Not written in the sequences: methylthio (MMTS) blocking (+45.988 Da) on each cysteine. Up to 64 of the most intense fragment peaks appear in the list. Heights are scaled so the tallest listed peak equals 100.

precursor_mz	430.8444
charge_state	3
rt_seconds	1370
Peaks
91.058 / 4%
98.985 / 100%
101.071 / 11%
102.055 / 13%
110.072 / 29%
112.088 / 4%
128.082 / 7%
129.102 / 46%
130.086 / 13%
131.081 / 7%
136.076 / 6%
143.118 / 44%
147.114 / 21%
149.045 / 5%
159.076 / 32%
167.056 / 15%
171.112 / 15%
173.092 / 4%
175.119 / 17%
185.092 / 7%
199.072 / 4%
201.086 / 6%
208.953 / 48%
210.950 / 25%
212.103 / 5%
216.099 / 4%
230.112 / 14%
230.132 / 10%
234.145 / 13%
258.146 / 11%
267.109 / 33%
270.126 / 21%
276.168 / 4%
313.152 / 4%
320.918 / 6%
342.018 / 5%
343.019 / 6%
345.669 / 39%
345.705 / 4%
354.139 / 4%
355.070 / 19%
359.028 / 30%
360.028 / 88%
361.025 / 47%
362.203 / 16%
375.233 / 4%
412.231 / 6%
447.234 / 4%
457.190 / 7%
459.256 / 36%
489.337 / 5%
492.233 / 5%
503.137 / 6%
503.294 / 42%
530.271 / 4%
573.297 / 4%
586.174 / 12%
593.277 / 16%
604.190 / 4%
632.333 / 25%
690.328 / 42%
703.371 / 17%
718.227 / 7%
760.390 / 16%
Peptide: HESCTNNPSQK
Confidence: 99%
Other possibilities: nothing close
Error: -1.2 ppm; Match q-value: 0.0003; Protein's organism: Saccharomyces cerevisiae; Observed mass: 1289.511 Da; Order not fixed by the main ion series: H1-E2, S9-Q10
Assignments: y1 = 147.114, y3 = 362.203, y4 = 459.256, y4++ = 230.132, y5 = 573.297, b2 = 267.109, b3 = 354.139, b4 = 503.137, b5 = 604.190, b6 = 718.227, y1-H2O = 129.102, y1-NH3 = 130.086, y2-NH3 = 258.146, y3-NH3++ = 173.092, b5-H2O = 586.174, immonium Q = 101.071, immonium E = 102.055, immonium H = 110.072

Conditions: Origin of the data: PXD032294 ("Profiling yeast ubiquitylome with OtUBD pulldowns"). Species of origin: Saccharomyces cerevisiae. Recorded for this sample: material: whole cell lysate, affinity pulldown eluate; medium: YPD; time: mid-exponential phase. Digested with trypsin. Run on Q Exactive.